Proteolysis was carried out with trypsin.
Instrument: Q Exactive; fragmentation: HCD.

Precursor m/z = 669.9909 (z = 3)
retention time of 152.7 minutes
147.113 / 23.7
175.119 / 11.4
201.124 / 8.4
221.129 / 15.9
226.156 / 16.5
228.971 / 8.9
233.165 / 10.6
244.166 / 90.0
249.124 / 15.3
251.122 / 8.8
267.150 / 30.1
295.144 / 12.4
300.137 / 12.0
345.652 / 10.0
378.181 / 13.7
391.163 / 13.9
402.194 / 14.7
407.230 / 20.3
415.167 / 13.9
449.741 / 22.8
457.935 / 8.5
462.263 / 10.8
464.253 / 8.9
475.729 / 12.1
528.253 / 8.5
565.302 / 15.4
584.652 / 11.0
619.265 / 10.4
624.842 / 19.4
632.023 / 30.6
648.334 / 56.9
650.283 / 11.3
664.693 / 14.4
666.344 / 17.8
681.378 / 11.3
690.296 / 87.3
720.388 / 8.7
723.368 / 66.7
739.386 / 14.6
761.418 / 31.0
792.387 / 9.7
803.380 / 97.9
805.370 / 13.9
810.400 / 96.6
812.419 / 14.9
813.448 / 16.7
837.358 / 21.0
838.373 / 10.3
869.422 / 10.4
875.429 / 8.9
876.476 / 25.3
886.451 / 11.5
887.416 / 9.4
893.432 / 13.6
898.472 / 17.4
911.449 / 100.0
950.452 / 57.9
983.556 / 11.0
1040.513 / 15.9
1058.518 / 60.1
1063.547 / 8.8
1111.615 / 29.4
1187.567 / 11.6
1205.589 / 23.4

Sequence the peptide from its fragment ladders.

The neutral mass is 2006.951 Da for the 3+ precursor at m/z 669.9909.

y ions, from the C-terminus, starting at water plus a proton (19.018):
y1 147.113: +128.095 = K
y2 244.166: +97.053 = P
y3 407.230: +163.064 = Y
y4 464.253: +57.023 = G
y5 565.302: +101.049 = T
y6 666.344: +101.042 = T
y7 723.368: +57.024 = G
y8 810.400: +87.032 = S
y9 911.449: +101.049 = T
y10 1058.518: +147.069 = F
y11 1205.589: +147.071 = F
Delta (MH+ - last y): 802.37 = an unassigned stretch

b series | from N-terminus | start H+ (1.007):
b(n) 391.163: +390.156 = an unassigned stretch
b(n) 619.265: +228.102 = possibly D + L/I, or E + V, or M + P, or N + N
b(n) 690.296: +71.031 = A
b(n) 803.380: +113.084 = L/I
b(n) 950.452: +147.072 = F

Together the steps give [390.156][228.102]ALFFTSGTTGYPK, with each open stretch written as its mass. Leu and Ile weigh the same, so both are written L.

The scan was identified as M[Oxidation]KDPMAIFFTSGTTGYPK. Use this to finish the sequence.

Gap 390.156 -> M[Oxidation]KD (390.157)
Gap 228.102 -> PM (228.093)
Calculated mass 2006.948 Da; observed 2006.951 Da.

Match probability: 0.95
Labelled peaks: y1 (147.113), int FT-CO (221.129), y2-H2O (226.156), y2 (244.166), int FT (249.124), int FF-CO (267.150), int FF (295.144), int PMA (300.137), b6^2 (345.652), b3 (391.163), b7^2 (402.194), y3 (407.230), int DPMA (415.167), y4 (464.253), b8^2 (475.729), y5 (565.302), b5 (619.265), y6-H2O (648.334), y6 (666.344), b6 (690.296), y7 (723.368), b7-CH4SO (739.386), y8-H2O (792.387), b7 (803.380), y8 (810.400), b8-CH4SO (886.451), y9-H2O (893.432), y9 (911.449), b8 (950.452), y10-H2O (1040.513), y10 (1058.518), y11-H2O (1187.567), y11 (1205.589)